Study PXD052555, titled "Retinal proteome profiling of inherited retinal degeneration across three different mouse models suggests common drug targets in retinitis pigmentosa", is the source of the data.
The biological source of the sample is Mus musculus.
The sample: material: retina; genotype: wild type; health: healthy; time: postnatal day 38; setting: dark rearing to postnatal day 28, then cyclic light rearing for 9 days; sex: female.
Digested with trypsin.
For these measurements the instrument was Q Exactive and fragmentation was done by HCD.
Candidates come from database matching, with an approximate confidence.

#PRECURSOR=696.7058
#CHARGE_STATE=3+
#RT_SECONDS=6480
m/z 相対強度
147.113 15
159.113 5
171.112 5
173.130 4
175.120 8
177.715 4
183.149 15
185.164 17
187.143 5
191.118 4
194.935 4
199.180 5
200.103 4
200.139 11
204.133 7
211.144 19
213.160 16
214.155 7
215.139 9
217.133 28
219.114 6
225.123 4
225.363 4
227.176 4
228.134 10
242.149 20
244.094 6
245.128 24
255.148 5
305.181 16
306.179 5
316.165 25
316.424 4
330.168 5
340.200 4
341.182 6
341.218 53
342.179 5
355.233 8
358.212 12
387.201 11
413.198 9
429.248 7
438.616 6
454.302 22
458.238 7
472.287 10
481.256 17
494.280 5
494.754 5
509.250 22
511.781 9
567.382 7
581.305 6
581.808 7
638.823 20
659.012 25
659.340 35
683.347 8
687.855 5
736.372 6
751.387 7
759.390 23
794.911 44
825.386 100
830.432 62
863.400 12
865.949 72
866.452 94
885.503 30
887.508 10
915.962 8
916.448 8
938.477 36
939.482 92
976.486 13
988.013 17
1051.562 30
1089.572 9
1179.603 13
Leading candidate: LPFAAAQIGNSFRNEISPR
Certainty: 99%
Close rivals: none in contention
Modified residues: none | Formula: C93H146N28O27 | Cleavages seen: 9 of 18 | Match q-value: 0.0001 | Protein match: Glycine--tRNA ligase (Gars1, Q9CZD3) | Location: 309-327 | Protein's organism: Mus musculus
Marked peaks:
175.12 y1
183.15 a2
211.14 b2
228.13 y4-NH3^2
255.15 y2-NH3
316.17 internal PFA
330.17 internal EIS
340.20 b3-H2O
342.18 y3-NH3
358.21 b3
387.20 internal PFAA
429.25 b4
458.24 internal PFAAA
472.29 y4
638.82 y11^2
659.01 y18^3
659.34 y18^3 13C
759.39 y13^2
794.91 y14^2
830.43 y15^2
865.95 y16^2
866.45 y16^2 13C
939.48 y17^2
988.01 y18^2